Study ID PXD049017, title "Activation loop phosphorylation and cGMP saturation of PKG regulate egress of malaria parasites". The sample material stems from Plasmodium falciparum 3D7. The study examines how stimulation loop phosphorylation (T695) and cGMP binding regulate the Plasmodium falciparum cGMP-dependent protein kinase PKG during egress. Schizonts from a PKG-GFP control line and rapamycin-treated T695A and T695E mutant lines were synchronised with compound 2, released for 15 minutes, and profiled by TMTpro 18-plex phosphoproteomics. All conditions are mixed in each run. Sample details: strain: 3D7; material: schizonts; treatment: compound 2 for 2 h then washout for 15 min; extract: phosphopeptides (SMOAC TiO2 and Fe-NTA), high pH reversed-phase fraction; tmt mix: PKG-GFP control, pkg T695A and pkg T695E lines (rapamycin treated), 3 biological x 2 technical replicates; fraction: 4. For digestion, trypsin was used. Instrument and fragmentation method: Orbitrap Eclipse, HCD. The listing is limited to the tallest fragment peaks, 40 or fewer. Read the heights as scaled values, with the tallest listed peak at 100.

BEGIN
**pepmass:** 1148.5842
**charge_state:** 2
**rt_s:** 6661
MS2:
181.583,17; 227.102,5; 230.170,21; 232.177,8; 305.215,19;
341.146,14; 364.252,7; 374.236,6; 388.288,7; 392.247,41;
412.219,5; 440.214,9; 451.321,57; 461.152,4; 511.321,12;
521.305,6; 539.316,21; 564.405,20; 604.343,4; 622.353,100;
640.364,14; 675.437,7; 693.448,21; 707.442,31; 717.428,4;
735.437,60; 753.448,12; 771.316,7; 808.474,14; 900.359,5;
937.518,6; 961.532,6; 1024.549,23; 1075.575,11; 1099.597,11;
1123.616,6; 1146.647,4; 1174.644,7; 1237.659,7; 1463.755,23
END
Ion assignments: y1 (451.321), y2 (564.405), y3 (693.448), y4 (808.474), y5 (937.518), y6 (1024.549), y7 (1123.616), y8 (1237.659), y10 (1463.755), b1 (392.247), b2 (539.316), y3-18 (675.437), b2-18 (521.305), b3-98 (622.353), b4-98 (735.437), b6-98 (961.532), b7-98 (1075.575), b8-98 (1174.644), a1 (364.252), a2 (511.321), parent-98^2 (1099.597), int. PE (227.102), int. PEN (341.146), int. PENV (440.214), int. SEDE (461.152), intact tag (305.215)
Assignment: (+304.21)-SFT(+79.97)LPENVSEDEIK(+304.21) (very strong, 99%)
Matched intensity: 78%
Backbone bonds with an ion: 11 of 13
Protein match: Small heat shock protein, putative (PF3D7_1304500, Q8IES0)
Order not shown by the fragments: T3-L4, P5-E6